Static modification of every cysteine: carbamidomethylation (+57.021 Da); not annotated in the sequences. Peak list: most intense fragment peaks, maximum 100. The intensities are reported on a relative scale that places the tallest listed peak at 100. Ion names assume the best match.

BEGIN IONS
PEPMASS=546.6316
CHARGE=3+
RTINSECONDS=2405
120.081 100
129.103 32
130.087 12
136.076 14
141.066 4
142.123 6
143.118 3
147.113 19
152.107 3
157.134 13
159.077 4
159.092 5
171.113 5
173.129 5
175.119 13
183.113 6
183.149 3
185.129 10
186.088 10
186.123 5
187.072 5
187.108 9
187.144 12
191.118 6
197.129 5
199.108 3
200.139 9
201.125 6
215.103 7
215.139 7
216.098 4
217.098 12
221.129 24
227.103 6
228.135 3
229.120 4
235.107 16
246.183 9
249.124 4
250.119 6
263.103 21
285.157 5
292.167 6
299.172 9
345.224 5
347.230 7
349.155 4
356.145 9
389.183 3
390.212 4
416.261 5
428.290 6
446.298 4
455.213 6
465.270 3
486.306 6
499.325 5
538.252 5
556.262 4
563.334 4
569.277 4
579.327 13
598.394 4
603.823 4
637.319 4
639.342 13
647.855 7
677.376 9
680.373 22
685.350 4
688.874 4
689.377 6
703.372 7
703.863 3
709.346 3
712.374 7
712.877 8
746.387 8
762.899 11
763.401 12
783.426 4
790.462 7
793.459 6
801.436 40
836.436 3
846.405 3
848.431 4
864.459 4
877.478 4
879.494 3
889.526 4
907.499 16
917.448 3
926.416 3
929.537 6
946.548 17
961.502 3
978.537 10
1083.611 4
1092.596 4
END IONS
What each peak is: y1 +R = 175.119, y3 +VA = 345.224, y4 +A = 416.261, y5 +F = 563.334, y6 +N = 677.376, y7 +I = 790.462, y8 +V = 889.526, y9 +G = 946.548, y10 +H = 1083.611, y13++ +GGP = 647.855, y14++ +E = 712.374, y15++ +T = 762.899, b2 +LT = 215.139, b9 = 848.431, b10 +I = 961.502, y9-NH3++ = 465.270, y13-NH3++ = 639.342, y14-H2O++ = 703.372, y14-NH3++ = 703.863, b2-H2O = 197.129, a2 = 187.144, F immonium = 120.081, y14++ M+1 = 712.877, y15++ M+1 = 763.401
Top candidate: LTEGGPHGVINFAVAR (high)
Formula: C73H116N22O21 | Mass error: +2.7 ppm | Precursor neutral mass: 1636.873 Da | Order not shown by the fragments: G4-P6, V14-A15
Further peaks fit a co-eluting peptide: FDVANYKPEEVTVK (3+, m/z 546.95): y1 = 147.113, y2 = 246.183, b2 = 263.103, y3 = 347.230, y4 = 446.298, y7 = 801.436, y8 = 929.537, y9 = 1092.596

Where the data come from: Peptides were produced with trypsin as the protease. Dissociation method: HCD.